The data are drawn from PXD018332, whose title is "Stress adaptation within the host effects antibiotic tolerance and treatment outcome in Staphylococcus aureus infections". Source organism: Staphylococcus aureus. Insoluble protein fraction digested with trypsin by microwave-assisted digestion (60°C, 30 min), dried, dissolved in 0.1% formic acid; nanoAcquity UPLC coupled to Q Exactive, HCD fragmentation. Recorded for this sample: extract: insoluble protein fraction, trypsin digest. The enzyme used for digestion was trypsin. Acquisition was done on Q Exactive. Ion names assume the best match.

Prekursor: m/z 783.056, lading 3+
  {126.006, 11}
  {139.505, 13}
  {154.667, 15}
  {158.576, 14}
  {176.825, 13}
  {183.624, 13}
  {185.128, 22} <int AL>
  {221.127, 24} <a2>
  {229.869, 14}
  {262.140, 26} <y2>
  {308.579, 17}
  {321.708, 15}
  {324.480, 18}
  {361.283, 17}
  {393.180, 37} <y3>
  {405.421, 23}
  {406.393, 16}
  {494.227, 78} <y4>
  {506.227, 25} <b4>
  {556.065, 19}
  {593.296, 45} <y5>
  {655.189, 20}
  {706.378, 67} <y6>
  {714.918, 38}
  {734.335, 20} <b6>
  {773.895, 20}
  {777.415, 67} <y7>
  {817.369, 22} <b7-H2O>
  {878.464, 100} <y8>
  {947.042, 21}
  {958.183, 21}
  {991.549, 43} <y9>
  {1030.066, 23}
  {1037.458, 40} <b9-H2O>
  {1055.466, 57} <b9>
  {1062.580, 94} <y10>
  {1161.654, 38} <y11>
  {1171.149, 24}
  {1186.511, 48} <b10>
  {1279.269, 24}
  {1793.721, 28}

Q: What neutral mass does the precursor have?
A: Mass (neutral) 2346.146 Da, computed as (m/z − 1.00728) × 3.

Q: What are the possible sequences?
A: TFQELDTYGMVALTAIVTMDK
Confidence in the match: 0.99